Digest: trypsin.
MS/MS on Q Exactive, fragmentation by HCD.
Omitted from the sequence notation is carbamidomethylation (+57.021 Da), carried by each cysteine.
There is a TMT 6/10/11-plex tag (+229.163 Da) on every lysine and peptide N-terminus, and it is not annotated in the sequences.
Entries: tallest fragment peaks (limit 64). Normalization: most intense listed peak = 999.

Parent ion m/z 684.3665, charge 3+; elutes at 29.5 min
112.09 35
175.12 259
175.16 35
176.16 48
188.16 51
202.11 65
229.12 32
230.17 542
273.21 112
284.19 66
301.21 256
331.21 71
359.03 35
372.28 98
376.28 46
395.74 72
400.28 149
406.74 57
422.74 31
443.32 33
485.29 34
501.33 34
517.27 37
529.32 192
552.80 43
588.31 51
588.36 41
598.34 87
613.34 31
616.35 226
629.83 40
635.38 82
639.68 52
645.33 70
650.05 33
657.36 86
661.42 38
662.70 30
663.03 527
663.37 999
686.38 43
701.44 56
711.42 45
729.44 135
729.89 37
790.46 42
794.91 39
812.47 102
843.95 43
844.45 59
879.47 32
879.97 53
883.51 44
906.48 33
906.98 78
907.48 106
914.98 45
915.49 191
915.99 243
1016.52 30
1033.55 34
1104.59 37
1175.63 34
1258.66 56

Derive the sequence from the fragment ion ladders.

With m/z 684.3665 and charge 3+, the precursor has a neutral mass of 2050.078 Da.

y ladder (C-terminus first), start = water + proton (19.018):
y1 175.12: +156.10 = R
y3 661.42: +486.30 = maybe E + K(+229.16); order not shown
y4 790.46: +129.04 = E
y6 1033.55: +243.09 = maybe D + Q, or E + N, or G + W; order not shown
y7 1104.59: +71.04 = A
y8 1175.63: +71.04 = A
End of the y ladder to MH+: 875.45 = a stretch that the mass alone does not identify

Stepping through the b ions from the N-terminus, beginning from a proton (1.007):
b1 301.21: +300.20 = A with the terminal +229.16
b2 400.28: +99.07 = V
b3 529.32: +129.04 = E
b4 616.35: +87.03 = S
b5 729.44: +113.09 = L/I

Given the precursor mass, the b ion at 729.44 and the y ion at 1175.63 break bonds that are 147.02 apart: M(+15.99)

So far the sequence reads AVESLM(+15.99)AA{243.09}E{486.30}R, with masses in place of the unread parts. L stands for leucine or isoleucine, which have the same mass.

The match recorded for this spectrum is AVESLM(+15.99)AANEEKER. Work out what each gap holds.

- NE: calculated 243.086, observed 243.09
- K(+229.16)E: calculated 486.300, observed 486.30
The peptide's calculated mass is 2050.077 Da.

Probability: 0.99
Annotated peaks: 112.09 -> immonium R-NH3, 175.12 -> y1, 230.17 -> cleaved tag, 273.21 -> a1, 301.21 -> b1, 331.21 -> y3++, 372.28 -> a2, 395.74 -> y4++, 400.28 -> b2, 501.33 -> a3, 529.32 -> b3, 552.80 -> y7++, 588.31 -> y8++, 588.36 -> a4, 598.34 -> b4-H2O, 616.35 -> b4, 661.42 -> y3, 663.03 -> parent-CH4SO+++, 663.37 -> parent-CH4SO+++ iso1, 701.44 -> a5, 711.42 -> b5-H2O, 729.44 -> b5, 790.46 -> y4, 812.47 -> b6-CH4SO, 883.51 -> b7-CH4SO, 1016.52 -> y6-NH3, 1033.55 -> y6, 1104.59 -> y7, 1175.63 -> y8, 1258.66 -> y9-CH4SO